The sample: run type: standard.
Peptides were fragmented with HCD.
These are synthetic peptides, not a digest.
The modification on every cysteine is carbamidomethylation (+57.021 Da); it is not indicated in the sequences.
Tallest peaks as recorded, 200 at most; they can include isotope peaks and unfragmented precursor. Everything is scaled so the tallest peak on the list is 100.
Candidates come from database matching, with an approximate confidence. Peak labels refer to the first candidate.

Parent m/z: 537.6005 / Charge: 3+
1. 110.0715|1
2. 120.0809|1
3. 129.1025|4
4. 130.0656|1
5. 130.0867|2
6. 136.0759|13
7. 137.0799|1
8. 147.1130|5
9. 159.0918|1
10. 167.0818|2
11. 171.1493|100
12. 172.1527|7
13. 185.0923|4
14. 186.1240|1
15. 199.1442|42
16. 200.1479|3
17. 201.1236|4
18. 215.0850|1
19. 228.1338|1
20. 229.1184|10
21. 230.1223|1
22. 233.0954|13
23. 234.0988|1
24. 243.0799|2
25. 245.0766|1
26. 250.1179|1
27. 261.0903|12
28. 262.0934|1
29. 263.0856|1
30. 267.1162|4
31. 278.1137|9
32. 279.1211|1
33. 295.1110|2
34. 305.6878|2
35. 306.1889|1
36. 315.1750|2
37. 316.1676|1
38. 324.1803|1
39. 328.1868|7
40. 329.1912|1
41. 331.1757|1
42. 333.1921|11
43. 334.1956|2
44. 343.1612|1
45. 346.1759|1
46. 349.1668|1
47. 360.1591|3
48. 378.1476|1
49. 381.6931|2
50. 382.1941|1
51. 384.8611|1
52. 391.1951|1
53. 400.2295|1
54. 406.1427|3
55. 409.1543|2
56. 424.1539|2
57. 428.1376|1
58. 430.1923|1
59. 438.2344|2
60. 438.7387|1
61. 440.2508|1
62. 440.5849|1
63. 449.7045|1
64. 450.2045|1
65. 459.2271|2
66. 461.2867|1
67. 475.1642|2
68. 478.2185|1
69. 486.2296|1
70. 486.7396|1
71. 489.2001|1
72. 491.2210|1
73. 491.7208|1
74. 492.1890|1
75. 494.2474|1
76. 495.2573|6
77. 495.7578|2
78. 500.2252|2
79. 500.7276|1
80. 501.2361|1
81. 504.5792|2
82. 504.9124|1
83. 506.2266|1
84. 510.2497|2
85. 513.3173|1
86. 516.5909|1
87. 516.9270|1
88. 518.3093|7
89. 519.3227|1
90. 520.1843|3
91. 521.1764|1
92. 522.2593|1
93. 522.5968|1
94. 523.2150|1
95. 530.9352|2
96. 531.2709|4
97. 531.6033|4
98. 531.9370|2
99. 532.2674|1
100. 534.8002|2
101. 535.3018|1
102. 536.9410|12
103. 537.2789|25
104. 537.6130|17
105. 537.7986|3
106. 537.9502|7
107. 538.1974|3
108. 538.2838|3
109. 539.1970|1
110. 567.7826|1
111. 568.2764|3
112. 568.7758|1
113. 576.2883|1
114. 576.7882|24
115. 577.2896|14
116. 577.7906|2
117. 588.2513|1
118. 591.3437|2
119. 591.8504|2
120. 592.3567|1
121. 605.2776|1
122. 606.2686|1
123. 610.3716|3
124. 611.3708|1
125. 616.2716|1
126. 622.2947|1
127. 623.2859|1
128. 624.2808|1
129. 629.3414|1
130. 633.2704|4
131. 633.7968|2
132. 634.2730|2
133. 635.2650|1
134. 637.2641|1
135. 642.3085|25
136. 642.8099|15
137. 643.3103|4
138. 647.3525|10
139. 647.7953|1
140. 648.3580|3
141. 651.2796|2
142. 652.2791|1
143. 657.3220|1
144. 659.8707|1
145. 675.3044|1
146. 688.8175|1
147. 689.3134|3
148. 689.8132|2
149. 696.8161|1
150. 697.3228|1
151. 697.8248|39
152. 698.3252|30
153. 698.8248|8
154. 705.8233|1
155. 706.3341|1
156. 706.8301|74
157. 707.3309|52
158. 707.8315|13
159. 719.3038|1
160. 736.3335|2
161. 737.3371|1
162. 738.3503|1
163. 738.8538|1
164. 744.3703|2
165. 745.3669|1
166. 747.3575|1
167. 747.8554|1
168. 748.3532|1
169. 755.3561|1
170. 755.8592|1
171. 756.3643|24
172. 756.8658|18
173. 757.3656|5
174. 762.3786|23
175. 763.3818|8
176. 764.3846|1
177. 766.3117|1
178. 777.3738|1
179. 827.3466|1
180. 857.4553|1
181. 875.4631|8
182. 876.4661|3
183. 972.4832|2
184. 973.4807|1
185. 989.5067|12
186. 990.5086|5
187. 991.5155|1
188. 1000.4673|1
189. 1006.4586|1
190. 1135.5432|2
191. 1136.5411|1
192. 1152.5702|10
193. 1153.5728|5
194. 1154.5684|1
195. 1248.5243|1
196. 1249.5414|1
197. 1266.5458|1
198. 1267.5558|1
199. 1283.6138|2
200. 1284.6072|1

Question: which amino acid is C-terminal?
Residue: lysine (K).

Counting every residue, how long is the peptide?
13 residues.

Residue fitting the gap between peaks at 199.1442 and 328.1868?
A gap of 129.0426 fits glutamate (E), residue mass 129.0426.

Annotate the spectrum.
147.1130 y1, 333.1921 y2, 461.2867 y3, 518.3093 y4, 647.3525 y5, 324.1803 y5²⁺, 762.3786 y6, 381.6931 y6²⁺, 875.4631 y7, 438.2344 y7²⁺, 989.5067 y8, 495.2573 y8²⁺, 1152.5702 y9, 576.7882 y9²⁺, 1283.6138 y10, 642.3085 y10²⁺, 706.8301 y11²⁺, 756.3643 y12²⁺, 504.5792 y12³⁺, 199.1442 b2, 328.1868 b3, 459.2271 b4, 622.2947 b5, 736.3335 b6, 129.1025 y1-H2O, 130.0867 y1-NH3, 316.1676 y2-NH3, 629.3414 y5-H2O, 315.1750 y5-H2O²⁺, 744.3703 y6-H2O, 857.4553 y7-H2O, 972.4832 y8-NH3, 486.7396 y8-NH3²⁺, 1135.5432 y9-NH3, 567.7826 y9-H2O²⁺, 568.2764 y9-NH3²⁺, 633.7968 y10-NH3²⁺, 697.8248 y11-H2O²⁺, 747.3575 y12-H2O²⁺, 747.8554 y12-NH3²⁺, 719.3038 b6-NH3, 171.1493 a2, 186.1240 int GK, 201.1236 int VE-CO, 228.1338 int NI, 229.1184 int VE, 233.0954 int EM-CO, 243.0799 int EM-H2O, 245.0766 int DE, 250.1179 int YN-CO, 261.0903 int EM, 267.1162 int MY-CO, 278.1137 int YN, 295.1110 int MY, 343.1612 int NID, 360.1591 int VEM, 391.1951 int YNI, 406.1427 int EMY-H2O, 409.1543 int MYN, 424.1539 int EMY, 430.1923 int DEGK, 506.2266 int YNID, 538.1974 int EMYN, 136.0759 immonium Y, 159.0918 immonium W, 137.0799 immonium Y+i, 172.1527 a2+i, 200.1479 b2+i, 230.1223 int VE+i, 234.0988 int EM-CO+i, 262.0934 int EM+i, 329.1912 b3+i, 334.1956 y2+i, 382.1941 y6²⁺+i, 438.7387 y7²⁺+i, 495.7578 y8²⁺+i, 504.9124 y12³⁺+i, 539.1970 int EMYN+i, 568.7758 y9-NH3²⁺+i, 577.2896 y9²⁺+i, 577.7906 y9²⁺+2i, 642.8099 y10²⁺+i, 643.3103 y10²⁺+2i, 648.3580 y5+i, 698.3252 y11-H2O²⁺+i, 698.8248 y11-H2O²⁺+2i, 707.3309 y11²⁺+i, 707.8315 y11²⁺+2i, 737.3371 b6+i, 745.3669 y6-H2O+i, 748.3532 y12-NH3²⁺+i, 756.8658 y12²⁺+i, 757.3656 y12²⁺+2i, 763.3818 y6+i, 764.3846 y6+2i, 876.4661 y7+i, 973.4807 y8-NH3+i, 990.5086 y8+i, 991.5155 y8+2i, 1136.5411 y9-NH3+i, 1153.5728 y9+i, 1154.5684 y9+2i, 1284.6072 y10+i

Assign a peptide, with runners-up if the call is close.
VVEMYNIDEGKWK - very high